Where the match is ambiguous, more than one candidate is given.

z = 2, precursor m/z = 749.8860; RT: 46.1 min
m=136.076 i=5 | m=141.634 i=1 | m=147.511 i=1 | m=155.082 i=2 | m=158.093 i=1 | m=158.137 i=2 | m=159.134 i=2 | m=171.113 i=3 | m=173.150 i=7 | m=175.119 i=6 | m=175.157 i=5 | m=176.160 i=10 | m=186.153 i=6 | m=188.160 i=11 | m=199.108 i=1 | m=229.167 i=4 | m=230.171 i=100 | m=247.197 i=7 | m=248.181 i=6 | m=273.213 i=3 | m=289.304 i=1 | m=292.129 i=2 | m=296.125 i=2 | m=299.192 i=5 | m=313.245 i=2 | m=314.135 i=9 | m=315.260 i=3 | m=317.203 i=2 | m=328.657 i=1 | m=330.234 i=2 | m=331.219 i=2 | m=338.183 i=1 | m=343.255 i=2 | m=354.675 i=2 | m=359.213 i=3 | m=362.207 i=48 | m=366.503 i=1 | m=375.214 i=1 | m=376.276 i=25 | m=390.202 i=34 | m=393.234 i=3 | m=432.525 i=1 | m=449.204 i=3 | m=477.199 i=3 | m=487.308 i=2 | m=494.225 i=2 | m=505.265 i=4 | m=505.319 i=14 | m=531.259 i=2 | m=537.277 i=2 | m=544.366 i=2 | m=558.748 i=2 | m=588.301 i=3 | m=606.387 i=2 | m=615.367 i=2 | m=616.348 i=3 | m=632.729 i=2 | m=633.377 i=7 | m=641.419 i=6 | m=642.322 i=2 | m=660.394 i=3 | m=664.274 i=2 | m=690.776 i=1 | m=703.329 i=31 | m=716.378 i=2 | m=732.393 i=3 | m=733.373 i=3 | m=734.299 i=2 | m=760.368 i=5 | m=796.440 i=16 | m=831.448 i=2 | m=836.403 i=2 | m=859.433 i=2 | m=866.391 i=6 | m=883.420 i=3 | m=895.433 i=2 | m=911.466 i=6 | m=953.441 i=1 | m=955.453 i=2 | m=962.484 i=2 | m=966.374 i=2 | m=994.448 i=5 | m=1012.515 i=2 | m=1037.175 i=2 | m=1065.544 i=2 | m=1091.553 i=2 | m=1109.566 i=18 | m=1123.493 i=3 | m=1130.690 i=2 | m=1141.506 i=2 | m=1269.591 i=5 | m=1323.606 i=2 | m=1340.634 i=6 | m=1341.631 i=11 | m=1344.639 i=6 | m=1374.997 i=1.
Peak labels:
376.276  y(1) +K(+229.16)
505.319  y(2) +E
633.377  y(3) +Q
796.440  y(4) +Y
911.466  y(5) +D
1012.515  y(6) +T
1109.566  y(7) +P
390.202  b(1) +(+229.16)-C(+57.02)
588.301  b(3) +PT
703.329  b(4) +D
866.391  b(5) +Y
994.448  b(6) +Q
1123.493  b(7) +E
487.308  y(2)-H2O
615.367  y(3)-H2O
616.348  y(3)-NH3
1091.553  y(7)-H2O
362.207  a(1)
171.113  internal-PT-CO
199.108  internal-PT
292.129  internal-YQ
296.125  internal-PTD-H2O
314.135  internal-PTD
477.199  internal-PTDY
734.299  internal-PTDYQE
136.076  Imm-Y
230.171  whole tag
Likeliest peptide: (+229.16)-C(+57.02)PTDYQEK(+229.16)
Match confidence: near certain
Chemical formula: C59[13C]8H105N13[15N]2O21S; Error: +2.3 ppm; Explained intensity: 63%; Cleavages seen: 7 of 7; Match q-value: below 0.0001; Protein match: G-protein coupled receptor-associated protein LMBRD2 (Lmbrd2, Q8C561); Order not shown by the fragments: none

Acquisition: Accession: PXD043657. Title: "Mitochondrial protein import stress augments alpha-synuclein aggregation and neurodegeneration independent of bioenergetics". Species sampled: Mus musculus. Experimental condition: material: spinal cord, Triton X-100 insoluble fraction; extract: 0.5% Triton X-100 insoluble fraction. Proteins were subjected to digestion with trypsin. Instrument | Orbitrap Fusion Lumos.